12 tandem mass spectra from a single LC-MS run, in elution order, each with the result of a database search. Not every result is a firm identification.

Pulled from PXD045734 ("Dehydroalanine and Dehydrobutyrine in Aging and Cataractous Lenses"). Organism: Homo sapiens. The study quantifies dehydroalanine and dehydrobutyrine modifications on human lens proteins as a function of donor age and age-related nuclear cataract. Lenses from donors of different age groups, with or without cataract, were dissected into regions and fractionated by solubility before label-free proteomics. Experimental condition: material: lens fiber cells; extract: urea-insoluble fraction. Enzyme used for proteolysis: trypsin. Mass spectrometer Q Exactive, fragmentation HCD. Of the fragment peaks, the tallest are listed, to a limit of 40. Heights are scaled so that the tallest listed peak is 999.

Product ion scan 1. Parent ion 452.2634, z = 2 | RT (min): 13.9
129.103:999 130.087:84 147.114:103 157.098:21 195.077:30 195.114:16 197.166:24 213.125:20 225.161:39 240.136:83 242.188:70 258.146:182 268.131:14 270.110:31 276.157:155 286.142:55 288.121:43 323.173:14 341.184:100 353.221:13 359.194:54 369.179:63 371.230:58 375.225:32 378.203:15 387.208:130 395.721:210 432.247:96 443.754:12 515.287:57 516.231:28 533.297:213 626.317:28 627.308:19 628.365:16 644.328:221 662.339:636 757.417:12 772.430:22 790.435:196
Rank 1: LKETGVEK 99%
Calculated monoisotopic mass: 902.5073 Da; Share of listed intensity explained: 92%; Cleavage: one end was not made by the enzyme
Peak assignments:
147.114	y1
276.157	y2
375.225	y3
432.247	y4
533.297	y5
662.339	y6
790.435	y7
395.721	y7(2+)
242.188	b2
371.230	b3
628.365	b6
757.417	b7
129.103	y1-H2O
130.087	y1-NH3
258.146	y2-H2O
515.287	y5-H2O
644.328	y6-H2O
772.430	y7-H2O
387.208	y7-NH3(2+)
225.161	b2-NH3
353.221	b3-H2O
443.754	precursor-NH3(2+)
157.098	GV internal
268.131	GVE-H2O internal
270.110	ETG-H2O internal
286.142	GVE internal
288.121	ETG internal
341.184	KET-H2O internal
359.194	KET internal

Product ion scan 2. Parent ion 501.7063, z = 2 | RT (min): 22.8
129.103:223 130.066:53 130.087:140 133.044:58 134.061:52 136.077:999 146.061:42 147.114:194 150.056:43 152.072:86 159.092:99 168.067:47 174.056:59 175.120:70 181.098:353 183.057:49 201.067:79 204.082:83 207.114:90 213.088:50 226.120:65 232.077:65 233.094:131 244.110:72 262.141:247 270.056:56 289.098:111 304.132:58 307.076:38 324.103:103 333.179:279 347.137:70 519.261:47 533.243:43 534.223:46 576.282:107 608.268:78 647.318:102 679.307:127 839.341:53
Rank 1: YC[+57.0215]AGW[+31.9898]ADK 70%
Peak assignments:
147.114	y1
262.141	y2
333.179	y3
608.268	y5
679.307	y6
839.341	y7
324.103	b2
129.103	y1-H2O
130.087	y1-NH3
533.243	y4-H2O
534.223	y4-NH3
204.082	C[+57.0215]A-CO internal
232.077	C[+57.0215]A internal
289.098	C[+57.0215]AG internal
347.137	AGW[+31.9898] internal
133.044	Imm-C(cam)
136.077	Imm-Y
159.092	Imm-W

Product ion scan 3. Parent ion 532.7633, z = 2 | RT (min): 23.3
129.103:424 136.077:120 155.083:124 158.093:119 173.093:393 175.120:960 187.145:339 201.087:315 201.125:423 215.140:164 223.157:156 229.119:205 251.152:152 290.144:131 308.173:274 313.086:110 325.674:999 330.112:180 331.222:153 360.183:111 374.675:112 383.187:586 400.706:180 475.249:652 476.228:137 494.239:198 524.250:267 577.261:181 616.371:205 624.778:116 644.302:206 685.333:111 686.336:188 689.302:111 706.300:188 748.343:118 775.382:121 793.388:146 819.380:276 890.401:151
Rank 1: EVAMSTRDR 30%; alternatively GAPERILDR and a calcium ion in place of two protons (+37.947 Da), position not fixed by the fragments 15%
Peak assignments under the best match:
175.120	y1
290.144	y2
383.187	y6(2+)
229.119	b2
775.382	b7
890.401	b8
158.093	y1-NH3
748.343	y6-NH3
374.675	y6-NH3(2+)
819.380	y7-NH3
201.125	a2
524.250	precursor-NH3(2+)
476.228	MSTR internal

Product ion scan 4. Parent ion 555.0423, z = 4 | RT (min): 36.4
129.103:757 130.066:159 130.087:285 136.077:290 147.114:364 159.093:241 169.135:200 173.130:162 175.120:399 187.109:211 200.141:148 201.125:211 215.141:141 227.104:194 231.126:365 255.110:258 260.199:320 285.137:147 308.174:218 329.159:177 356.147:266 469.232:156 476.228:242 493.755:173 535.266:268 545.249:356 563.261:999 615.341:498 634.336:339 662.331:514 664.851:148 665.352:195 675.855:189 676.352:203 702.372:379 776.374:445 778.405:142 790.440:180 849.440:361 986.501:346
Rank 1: [+57.0215]-DRFSVNLDVKHFSPEELK 75%
Peak assignments:
147.114	y1
260.199	y2
615.341	y5
308.174	y5(2+)
702.372	y6
849.440	y7
986.501	y8
493.755	y8(2+)
664.851	y11(2+)
329.159	b2
476.228	b3
563.261	b4
662.331	b5
776.374	b6
129.103	y1-H2O
130.087	y1-NH3
545.249	b4-H2O
675.855	b11-H2O(2+)
676.352	b11-NH3(2+)
535.266	a4
634.336	a5
187.109	SV internal
227.104	PE internal
285.137	HF internal
356.147	PEE internal
469.232	PEEL internal
665.352	y11(2+) iso1

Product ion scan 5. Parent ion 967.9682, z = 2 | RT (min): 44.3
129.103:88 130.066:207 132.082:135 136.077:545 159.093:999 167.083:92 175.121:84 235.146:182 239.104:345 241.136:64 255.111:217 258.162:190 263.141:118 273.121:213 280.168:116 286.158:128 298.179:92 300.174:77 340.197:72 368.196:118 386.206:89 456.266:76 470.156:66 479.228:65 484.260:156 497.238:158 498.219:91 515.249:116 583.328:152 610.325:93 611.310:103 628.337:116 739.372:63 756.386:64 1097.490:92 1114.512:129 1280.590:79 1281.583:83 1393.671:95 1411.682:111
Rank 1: GNTIEIQGDDAPSLWVYG 90%
Calculated monoisotopic mass: 1933.9058 Da; Share of listed intensity explained: 83%; Cleavage: one end was not made by the enzyme
Peak assignments:
239.104	y2
273.121	b3
386.206	b4
515.249	b5
628.337	b6
1114.512	b11
1411.682	b14
255.111	b3-H2O
368.196	b4-H2O
497.238	b5-H2O
498.219	b5-NH3
610.325	b6-H2O
611.310	b6-NH3
739.372	b7-NH3
1097.490	b11-NH3
1280.590	b13-H2O
1393.671	b14-H2O
235.146	VY-CO internal
258.162	WV-CO internal
263.141	VY internal
280.168	PSL-H2O internal
286.158	WV internal
298.179	PSL internal
300.174	LW internal
484.260	PSLW internal
583.328	PSLWV internal
136.077	Imm-Y
159.093	Imm-W
1281.583	b13-H2O iso1

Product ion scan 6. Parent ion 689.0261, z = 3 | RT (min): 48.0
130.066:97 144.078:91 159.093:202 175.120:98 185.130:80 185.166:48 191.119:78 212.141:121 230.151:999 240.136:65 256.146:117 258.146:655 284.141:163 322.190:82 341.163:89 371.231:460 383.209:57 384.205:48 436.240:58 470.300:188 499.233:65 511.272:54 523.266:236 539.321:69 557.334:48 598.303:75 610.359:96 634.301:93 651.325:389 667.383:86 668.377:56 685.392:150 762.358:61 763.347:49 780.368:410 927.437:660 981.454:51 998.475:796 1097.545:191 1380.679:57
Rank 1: [+57.0215]-SIIVSAGPWVAFEQSNFR 75%
Peak assignments:
175.120	y1
322.190	y2
523.266	y4
651.325	y5
780.368	y6
927.437	y7
998.475	y8
1097.545	y9
1380.679	y11
258.146	b2
371.231	b3
470.300	b4
557.334	b5
685.392	b7
634.301	y5-NH3
762.358	y6-H2O
763.347	y6-NH3
981.454	y8-NH3
240.136	b2-H2O
539.321	b5-H2O
610.359	b6-H2O
667.383	b7-H2O
230.151	a2
256.146	PW-CO internal
284.141	PW internal
341.163	GPW internal
383.209	PWV internal
159.093	Imm-W

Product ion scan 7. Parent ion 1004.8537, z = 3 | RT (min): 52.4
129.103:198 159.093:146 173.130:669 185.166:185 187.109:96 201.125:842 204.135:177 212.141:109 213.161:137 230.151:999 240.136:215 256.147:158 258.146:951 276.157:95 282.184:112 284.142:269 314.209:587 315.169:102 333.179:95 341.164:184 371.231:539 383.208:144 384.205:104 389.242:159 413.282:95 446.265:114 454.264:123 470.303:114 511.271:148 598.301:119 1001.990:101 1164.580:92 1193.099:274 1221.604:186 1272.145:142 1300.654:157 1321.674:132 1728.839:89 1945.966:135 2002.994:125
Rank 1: unidentified

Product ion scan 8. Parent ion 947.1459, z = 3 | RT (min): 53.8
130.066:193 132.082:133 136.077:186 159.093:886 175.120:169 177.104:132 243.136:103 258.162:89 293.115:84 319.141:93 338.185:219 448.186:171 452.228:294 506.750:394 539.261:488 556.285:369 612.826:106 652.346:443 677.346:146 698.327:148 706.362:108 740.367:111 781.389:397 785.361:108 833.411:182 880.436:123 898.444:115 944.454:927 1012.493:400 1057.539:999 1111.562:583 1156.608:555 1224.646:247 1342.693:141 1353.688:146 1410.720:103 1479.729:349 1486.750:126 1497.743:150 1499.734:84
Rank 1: [+57.0215]-FNEIHSLNVLEGSWVLYELSNYR 40%
Peak assignments:
175.120	y1
338.185	y2
452.228	y3
539.261	y4
652.346	y5
781.389	y6
944.454	y7
1057.539	y8
1156.608	y9
1342.693	y10
1486.750	y12
319.141	b2
448.186	b3
698.327	b5
785.361	b6
898.444	b7
1012.493	b8
506.750	b8(2+)
1111.562	b9
556.285	b9(2+)
1224.646	b10
612.826	b10(2+)
1353.688	b11
677.346	b11(2+)
1410.720	b12
1497.743	b13
706.362	y11-H2O(2+)
880.436	b7-H2O
1479.729	b13-H2O
740.367	b13-H2O(2+)
833.411	b14-H2O(2+)
177.104	a1
243.136	EI internal
293.115	YE internal
136.077	Imm-Y
159.093	Imm-W

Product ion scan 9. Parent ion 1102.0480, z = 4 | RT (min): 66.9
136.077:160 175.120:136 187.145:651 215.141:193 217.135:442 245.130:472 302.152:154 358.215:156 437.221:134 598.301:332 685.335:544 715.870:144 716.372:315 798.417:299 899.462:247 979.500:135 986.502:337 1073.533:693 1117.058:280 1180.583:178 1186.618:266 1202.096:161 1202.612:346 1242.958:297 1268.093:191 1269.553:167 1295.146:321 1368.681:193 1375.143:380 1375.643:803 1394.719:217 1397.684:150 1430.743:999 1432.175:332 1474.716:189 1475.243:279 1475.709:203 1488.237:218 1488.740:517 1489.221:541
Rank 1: TLGPFYPSRLFDQFFGEGLFEYDLLPFLSSTISPYYR, carrying a sodium ion in place of a proton (+21.982 Da) at an undetermined site 40%
Peak assignments:
175.120	y1
598.301	y4
685.335	y5
798.417	y6
899.462	y7
986.502	y8
1073.533	y9
1186.618	y10
1430.743	y12
715.870	y12(2+)
1117.058	y18(2+)
1202.096	y20(2+)
1295.146	y22(2+)
1368.681	y23(2+)
1242.958	y31(3+)
1397.684	y35(3+)
215.141	b2
1394.719	b12
1375.143	b23(2+)
1488.237	b25(2+)
187.145	a2
217.135	PF-CO internal
245.130	PF internal
302.152	GPF internal
358.215	LPF internal
716.372	PSRLFD internal
136.077	Imm-Y
1375.643	b23(2+) iso1
1488.740	b25(2+) iso1

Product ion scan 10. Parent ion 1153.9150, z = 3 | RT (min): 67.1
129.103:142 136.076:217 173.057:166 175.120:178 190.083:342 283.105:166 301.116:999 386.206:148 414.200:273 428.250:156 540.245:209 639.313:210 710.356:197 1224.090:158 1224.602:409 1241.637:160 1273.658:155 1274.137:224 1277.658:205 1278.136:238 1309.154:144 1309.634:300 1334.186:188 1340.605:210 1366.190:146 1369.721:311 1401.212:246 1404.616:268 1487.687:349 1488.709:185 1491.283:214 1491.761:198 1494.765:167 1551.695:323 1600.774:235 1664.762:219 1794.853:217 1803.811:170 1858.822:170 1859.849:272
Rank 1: N[+0.9840]GQLGSVALAVGFSLALGHLFGMYYTGAGM[+15.9949]NPAR isolated at M+2 90%
Calculated monoisotopic mass: 3456.6959 Da; Share of listed intensity explained: 56%
Peak assignments:
175.120	y1
1404.616	y13
1551.695	y14
1664.762	y15
1858.822	y17
1224.090	y23(2+)
1309.154	y25(2+)
1401.212	y27(2+)
173.057	b2
301.116	b3
414.200	b4
1340.605	y13-CH4SO
1487.687	y14-CH4SO
1600.774	y15-CH4SO
1794.853	y17-CH4SO
283.105	b3-H2O
540.245	b6-H2O
639.313	b7-H2O
710.356	b8-H2O
386.206	a4
136.076	Imm-Y

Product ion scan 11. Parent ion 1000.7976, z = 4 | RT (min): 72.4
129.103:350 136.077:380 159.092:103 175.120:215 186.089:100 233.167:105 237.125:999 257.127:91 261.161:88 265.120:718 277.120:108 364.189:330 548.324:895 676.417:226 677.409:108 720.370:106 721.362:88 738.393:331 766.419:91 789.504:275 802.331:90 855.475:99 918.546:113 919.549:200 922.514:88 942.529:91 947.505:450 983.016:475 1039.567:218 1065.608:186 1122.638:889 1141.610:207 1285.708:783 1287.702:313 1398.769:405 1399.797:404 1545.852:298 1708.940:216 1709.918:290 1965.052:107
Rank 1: TYVFNIIFKTLFEVGFIAGQYFLYGFELKPLYR isolated at M+3 99%
Calculated monoisotopic mass: 3996.1270 Da; Share of listed intensity explained: 79%
Peak assignments:
175.120	y1
548.324	y4
676.417	y5
789.504	y6
918.546	y7
1065.608	y8
1122.638	y9
1285.708	y10
1545.852	y12
1708.940	y13
947.505	y15(2+)
1965.052	y16
983.016	y16(2+)
1039.567	y17(2+)
1141.610	y19(2+)
265.120	b2
364.189	b3
738.393	b6
720.370	b6-H2O
721.362	b6-NH3
237.125	a2
186.089	GQ internal
233.167	IF-CO internal
257.127	AGQ internal
261.161	IF internal
277.120	FE internal
136.077	Imm-Y
919.549	y7 iso1

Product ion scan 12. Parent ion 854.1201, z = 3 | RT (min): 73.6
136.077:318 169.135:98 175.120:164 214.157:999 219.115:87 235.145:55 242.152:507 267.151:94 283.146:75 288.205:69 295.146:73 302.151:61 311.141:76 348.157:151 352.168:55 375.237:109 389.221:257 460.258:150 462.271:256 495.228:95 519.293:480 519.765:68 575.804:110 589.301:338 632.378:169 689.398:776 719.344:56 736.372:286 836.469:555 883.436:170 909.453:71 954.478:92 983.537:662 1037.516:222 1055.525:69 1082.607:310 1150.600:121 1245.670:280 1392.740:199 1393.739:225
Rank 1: [+57.0215]-AIFAEFFATLFYVFFGLGSSLR 70%
Peak assignments:
175.120	y1
288.205	y2
375.237	y3
462.271	y4
519.293	y5
632.378	y6
689.398	y7
836.469	y8
983.537	y9
1082.607	y10
1245.670	y11
1392.740	y12
242.152	b2
389.221	b3
460.258	b4
589.301	b5
736.372	b6
883.436	b7
954.478	b8
1055.525	b9
1037.516	b9-H2O
1150.600	b10-H2O
214.157	a2
219.115	FA internal
267.151	FF-CO internal
283.146	FY-CO internal
295.146	FF internal
311.141	FY internal
348.157	FAE internal
352.168	FFG internal
495.228	FAEF internal
136.077	Imm-Y
1393.739	y12 iso1